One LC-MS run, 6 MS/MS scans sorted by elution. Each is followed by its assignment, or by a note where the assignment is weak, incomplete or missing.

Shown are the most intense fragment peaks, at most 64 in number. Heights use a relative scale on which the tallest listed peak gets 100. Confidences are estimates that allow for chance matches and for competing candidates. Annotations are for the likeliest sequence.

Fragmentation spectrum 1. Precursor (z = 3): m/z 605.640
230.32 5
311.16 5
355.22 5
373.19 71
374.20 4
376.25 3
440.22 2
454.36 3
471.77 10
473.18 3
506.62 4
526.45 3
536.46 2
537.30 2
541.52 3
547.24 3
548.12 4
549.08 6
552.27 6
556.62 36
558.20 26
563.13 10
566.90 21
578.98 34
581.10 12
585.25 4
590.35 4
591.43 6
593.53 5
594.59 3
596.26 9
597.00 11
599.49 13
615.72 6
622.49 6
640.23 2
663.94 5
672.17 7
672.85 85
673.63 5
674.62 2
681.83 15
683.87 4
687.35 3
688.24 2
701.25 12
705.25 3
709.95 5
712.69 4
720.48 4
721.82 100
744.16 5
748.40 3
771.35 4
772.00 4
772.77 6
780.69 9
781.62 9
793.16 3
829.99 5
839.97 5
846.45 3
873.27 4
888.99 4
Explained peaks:
373.19 y3
585.25 y5
471.77 y6(2+)
709.95 y10(2+)
597.00 b3
873.27 b5
721.82 b8(2+)
355.22 y3-18
566.90 b6-98(2+)
672.85 b8-98(2+)
772.00 b10-98(2+)
440.22 a2
701.25 y10-18(2+) or y10-17(2+)
374.20 y3 M+1
Candidate sequences: {"[TMT6plex]-S[Phospho]AEFEK[TMT6plex]PDPTR": 0.99}
Chemical formula: C71[13C]8H126N17[15N]2O27P | Intensity explained: 50% | Bond coverage: 5 of 10 | Measured neutral mass: 1813.898 Da

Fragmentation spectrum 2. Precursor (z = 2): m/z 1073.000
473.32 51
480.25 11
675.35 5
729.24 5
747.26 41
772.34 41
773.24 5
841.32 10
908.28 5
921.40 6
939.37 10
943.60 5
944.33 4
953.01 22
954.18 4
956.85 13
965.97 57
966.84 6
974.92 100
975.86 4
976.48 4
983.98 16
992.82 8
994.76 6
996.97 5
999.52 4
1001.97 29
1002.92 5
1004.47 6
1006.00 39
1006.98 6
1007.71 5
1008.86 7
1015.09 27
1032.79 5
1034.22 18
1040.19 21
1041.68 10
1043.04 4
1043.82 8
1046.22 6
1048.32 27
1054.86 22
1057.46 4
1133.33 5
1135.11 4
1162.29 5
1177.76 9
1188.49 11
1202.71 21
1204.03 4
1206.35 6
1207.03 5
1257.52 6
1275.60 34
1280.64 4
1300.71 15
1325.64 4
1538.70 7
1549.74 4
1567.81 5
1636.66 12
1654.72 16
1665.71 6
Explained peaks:
473.32 y2
675.35 y4
772.34 y5
939.37 y6
1300.71 y9
1665.71 y12
480.25 b2
1206.35 b8
841.32 y6-98
921.40 y6-18
1004.47 y7-98
1202.71 y9-98
1567.81 y12-98
747.26 b5-98
1188.49 b8-18
1275.60 b9-98
1654.72 y13-98 or b12-18
773.24 y5 M+1
Candidate sequences: {"[TMT6plex]-YSPTS[Phospho]PTYS[Phospho]PTTPK[TMT6plex]": 0.90, "[TMT6plex]-YSPT[Phospho]SPTYS[Phospho]PTTPK[TMT6plex]": 0.05}
The doubt is over which residue is modified.
Chemical formula: C85[13C]8H145N17[15N]2O34P2 | Intensity explained: 34% | Bond coverage: 6 of 13 | Measured neutral mass: 2143.985 Da

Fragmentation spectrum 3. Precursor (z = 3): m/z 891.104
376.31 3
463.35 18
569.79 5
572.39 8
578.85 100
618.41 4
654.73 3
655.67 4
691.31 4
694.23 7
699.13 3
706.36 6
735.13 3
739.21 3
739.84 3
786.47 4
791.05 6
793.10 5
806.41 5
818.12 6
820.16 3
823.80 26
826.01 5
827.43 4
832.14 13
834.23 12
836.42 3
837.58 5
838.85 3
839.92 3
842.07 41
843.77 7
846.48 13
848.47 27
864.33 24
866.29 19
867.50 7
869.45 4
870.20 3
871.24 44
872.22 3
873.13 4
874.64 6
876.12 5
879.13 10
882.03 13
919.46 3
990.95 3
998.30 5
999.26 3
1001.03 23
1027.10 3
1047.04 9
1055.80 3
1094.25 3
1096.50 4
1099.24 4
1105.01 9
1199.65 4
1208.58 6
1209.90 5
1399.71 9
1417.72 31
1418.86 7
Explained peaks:
376.31 y1
463.35 y2
691.31 y4
578.85 y8(2+)
871.24 y13(2+)
919.46 y14(2+)
706.36 b4
834.23 b5
990.95 b15(2+)
1105.01 b17(2+)
1417.72 b11-98
846.48 b13-18(2+)
1418.86 b11-98 M+1
Candidate sequences: {"[TMT6plex]-EAFEQPQTSST[Phospho]PPRDLDSK[TMT6plex]": 0.45, "[TMT6plex]-EAFEQPQTSS[Phospho]TPPRDLDSK[TMT6plex]": 0.20, "[TMT6plex]-EAFEQPQTS[Phospho]STPPRDLDSK[TMT6plex]": 0.20, "[TMT6plex]-EAFEQPQT[Phospho]SSTPPRDLDSK[TMT6plex]": 0.10}
The doubt is over which residue is modified.
Measured neutral mass: 2670.290 Da

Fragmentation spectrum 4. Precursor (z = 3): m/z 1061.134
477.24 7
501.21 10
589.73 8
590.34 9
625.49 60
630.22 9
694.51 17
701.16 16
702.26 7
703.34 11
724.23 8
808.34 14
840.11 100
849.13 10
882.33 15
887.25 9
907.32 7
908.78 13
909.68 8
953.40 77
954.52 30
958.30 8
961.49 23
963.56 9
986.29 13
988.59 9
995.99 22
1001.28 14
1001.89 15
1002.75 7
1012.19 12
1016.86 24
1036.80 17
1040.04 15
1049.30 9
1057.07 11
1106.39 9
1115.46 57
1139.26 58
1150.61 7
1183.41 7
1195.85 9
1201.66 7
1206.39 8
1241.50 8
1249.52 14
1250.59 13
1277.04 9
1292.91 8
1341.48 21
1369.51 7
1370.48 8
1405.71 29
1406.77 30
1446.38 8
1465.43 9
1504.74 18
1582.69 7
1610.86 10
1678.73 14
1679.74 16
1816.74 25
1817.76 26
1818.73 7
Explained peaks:
501.21 y3
630.22 y4
701.16 y5
887.25 y6
958.30 y7
1206.39 y9
1369.51 y10
1678.73 y13
840.11 y13(2+)
724.23 b5
882.33 b7
953.40 b8
477.24 b8(2+)
589.73 b10(2+)
1249.52 b11
625.49 b11(2+)
849.13 b15(2+)
988.59 b17(2+)
1241.50 b21(2+)
1277.04 b22(2+)
1341.48 b23(2+)
1405.71 b13-98
703.34 b13-98(2+)
1582.69 b14-18
1679.74 b15-18
1139.26 b20-18(2+) or b20-17(2+)
702.26 y5 M+1
954.52 b8 M+1
1250.59 b11 M+1
1370.48 y10 M+1
1406.77 b13-98 M+1
Candidate sequences: {"[TMT6plex]-QSHAASAAPQASS[Phospho]PPDYTM[Oxidation]AWAEYYR": 0.85, "[TMT6plex]-QSHAASAAPQAS[Phospho]SPPDYTM[Oxidation]AWAEYYR": 0.10}
The doubt is over which residue is modified.
Chemical formula: C134[13C]4H199N35[15N]O47PS | Intensity explained: 58% | Bond coverage: 14 of 25 | Measured neutral mass: 3180.380 Da

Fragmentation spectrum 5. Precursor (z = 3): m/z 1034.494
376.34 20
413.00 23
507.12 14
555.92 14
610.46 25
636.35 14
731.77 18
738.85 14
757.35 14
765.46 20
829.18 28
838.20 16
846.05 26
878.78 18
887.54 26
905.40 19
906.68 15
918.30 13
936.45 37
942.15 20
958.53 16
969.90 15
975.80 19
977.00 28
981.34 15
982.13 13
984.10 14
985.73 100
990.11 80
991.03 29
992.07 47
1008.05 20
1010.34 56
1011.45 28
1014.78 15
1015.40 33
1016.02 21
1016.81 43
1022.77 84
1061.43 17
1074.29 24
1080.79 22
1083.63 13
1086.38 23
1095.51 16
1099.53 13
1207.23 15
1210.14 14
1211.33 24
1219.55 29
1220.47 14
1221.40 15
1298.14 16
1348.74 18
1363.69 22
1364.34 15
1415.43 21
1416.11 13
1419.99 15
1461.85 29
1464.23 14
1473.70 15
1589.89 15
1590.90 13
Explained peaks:
376.34 y1
507.12 y2
636.35 y3
765.46 y4
1095.51 y6
942.15 y13(2+)
905.40 b7
1219.55 b10
1348.74 b11
1461.85 b12
731.77 b12(2+)
1589.89 b13
846.05 b14(2+)
1298.14 b21(2+)
1363.69 b22(2+)
887.54 b15-18(2+) or b7-18
1220.47 b10 M+1
1590.90 b13 M+1
Candidate sequences: {"[TMT6plex]-TSSLESASNIELQTTNTS[Phospho]YEEMK[TMT6plex]": 0.25, "[TMT6plex]-TSSLESASNIELQTT[Phospho]NTSYEEMK[TMT6plex]": 0.25, "[TMT6plex]-TSSLESASNIELQTTNT[Phospho]SYEEMK[TMT6plex]": 0.20, "[TMT6plex]-TSSLESASNIELQT[Phospho]TNTSYEEMK[TMT6plex]": 0.15}
The doubt is over which residue is modified.
Measured neutral mass: 3100.460 Da

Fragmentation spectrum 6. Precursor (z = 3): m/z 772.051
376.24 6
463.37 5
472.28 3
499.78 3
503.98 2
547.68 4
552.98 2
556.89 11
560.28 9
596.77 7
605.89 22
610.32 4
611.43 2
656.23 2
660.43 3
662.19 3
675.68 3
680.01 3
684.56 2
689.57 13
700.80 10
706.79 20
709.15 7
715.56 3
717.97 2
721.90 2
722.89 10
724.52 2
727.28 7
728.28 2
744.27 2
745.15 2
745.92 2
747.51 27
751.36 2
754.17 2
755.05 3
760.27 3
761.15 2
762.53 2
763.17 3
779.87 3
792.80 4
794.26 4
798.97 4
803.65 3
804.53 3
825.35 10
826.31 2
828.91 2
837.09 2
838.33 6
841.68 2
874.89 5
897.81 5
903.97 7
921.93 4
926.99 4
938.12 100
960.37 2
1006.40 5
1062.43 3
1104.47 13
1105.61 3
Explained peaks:
376.24 y1
560.28 y3
727.28 y4
605.89 y9(2+)
921.93 y15(2+)
472.28 b2
1104.47 b8
556.89 y9-98(2+)
751.36 b5-18
828.91 b14-98(2+)
700.80 b11-18(2+) or b11-17(2+)
728.28 y4 M+1
1105.61 b8 M+1
Candidate sequences: {"[TMT6plex]-ELPSLS[Phospho]PAPDTGLS[Phospho]PSK[TMT6plex]": 0.90, "[TMT6plex]-ELPS[Phospho]LSPAPDTGLS[Phospho]PSK[TMT6plex]": 0.05}
The doubt is over which residue is modified.
Chemical formula: C90[13C]8H164N20[15N]2O37P2 | Intensity explained: 23% | Bond coverage: 5 of 16 | Measured neutral mass: 2313.131 Da

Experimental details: Species of origin: Homo sapiens. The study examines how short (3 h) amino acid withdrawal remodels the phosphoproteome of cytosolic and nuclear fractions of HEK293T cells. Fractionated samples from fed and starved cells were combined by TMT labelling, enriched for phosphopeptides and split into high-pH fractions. Nuclear/cytosolic fractionation; LysC/trypsin digestion, TMT labelling and pooling, Fe-NTA phosphopeptide enrichment, high-pH reversed-phase fractionation (6 fractions); nanoLC on Accucore150 C18, Orbitrap Fusion Lumos, SPS-MS3 TMT. Digestion protease: trypsin. These are CID spectra acquired on Orbitrap Fusion Lumos. MS2 resolution: low (0.5 m/z tolerance).